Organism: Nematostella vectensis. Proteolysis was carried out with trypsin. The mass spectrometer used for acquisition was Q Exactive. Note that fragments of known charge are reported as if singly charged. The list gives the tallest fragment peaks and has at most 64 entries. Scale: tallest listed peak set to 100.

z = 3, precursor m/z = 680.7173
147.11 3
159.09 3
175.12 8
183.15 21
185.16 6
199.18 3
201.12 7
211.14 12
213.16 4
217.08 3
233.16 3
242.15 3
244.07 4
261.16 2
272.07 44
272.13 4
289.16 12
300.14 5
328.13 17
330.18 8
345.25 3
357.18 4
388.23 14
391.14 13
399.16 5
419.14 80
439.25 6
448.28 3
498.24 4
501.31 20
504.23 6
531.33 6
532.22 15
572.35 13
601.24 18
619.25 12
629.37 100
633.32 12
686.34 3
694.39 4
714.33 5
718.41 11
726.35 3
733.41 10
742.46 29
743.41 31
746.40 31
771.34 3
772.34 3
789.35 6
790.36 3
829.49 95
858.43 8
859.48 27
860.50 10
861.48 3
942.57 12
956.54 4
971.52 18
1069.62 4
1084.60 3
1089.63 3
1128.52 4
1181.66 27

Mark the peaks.
746.40: b6 | 743.41: y6 | 859.48: b7 | 1181.66: y10 | 971.52: y8 | 633.32: b5 | 718.41: a6 | 858.43: y7 | 439.25: internal PILD | 531.33: y4 | 399.16: internal PDW | 956.54: b8 | 1069.62: b9 | 498.24: internal PDWV | 159.09: immonium W | 1084.60: y9 | 147.11: y1 | 345.25: y3

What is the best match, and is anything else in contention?
1. TRFPMLLPILDPDWVVK	confident

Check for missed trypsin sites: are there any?
The sequence shows 1: after R2.

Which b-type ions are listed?
b5, b6, b7, b8 and b9.